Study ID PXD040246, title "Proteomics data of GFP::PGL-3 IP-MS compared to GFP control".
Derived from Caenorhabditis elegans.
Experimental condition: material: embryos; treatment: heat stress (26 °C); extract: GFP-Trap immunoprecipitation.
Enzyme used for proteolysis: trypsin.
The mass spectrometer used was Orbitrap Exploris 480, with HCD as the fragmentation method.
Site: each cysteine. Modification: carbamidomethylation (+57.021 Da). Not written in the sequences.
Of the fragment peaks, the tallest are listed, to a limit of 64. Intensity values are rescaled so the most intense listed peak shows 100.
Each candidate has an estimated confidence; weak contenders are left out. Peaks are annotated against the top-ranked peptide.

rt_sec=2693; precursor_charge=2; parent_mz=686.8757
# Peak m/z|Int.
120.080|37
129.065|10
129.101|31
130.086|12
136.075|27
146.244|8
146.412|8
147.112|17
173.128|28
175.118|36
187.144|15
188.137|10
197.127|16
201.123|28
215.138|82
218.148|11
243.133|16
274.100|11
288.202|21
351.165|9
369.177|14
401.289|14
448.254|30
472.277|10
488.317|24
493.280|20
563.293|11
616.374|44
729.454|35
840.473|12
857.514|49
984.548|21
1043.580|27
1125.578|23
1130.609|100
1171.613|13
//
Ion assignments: 175.118 -> y1+ +R, 288.202 -> y2+ +L, 401.289 -> y3+ +I, 488.317 -> y4+ +S, 616.374 -> y5+ +Q, 729.454 -> y6+ +L, 857.514 -> y7+ +Q, 1043.580 -> y9+ +GE, 1130.609 -> y10+ +S, 243.133 -> b2+ +EI, 369.177 -> b4-H2O+, 215.138 -> a2+, 173.128 -> internal-IS-CO, 201.123 -> internal-IS, 274.100 -> internal-SGE
Sequence: EISGEQLQSILR (confident)
Calculated monoisotopic mass: 1371.7358 Da; Error: +0.8 ppm; Cleavages seen: 9 of 11; Observed mass: 1371.737 Da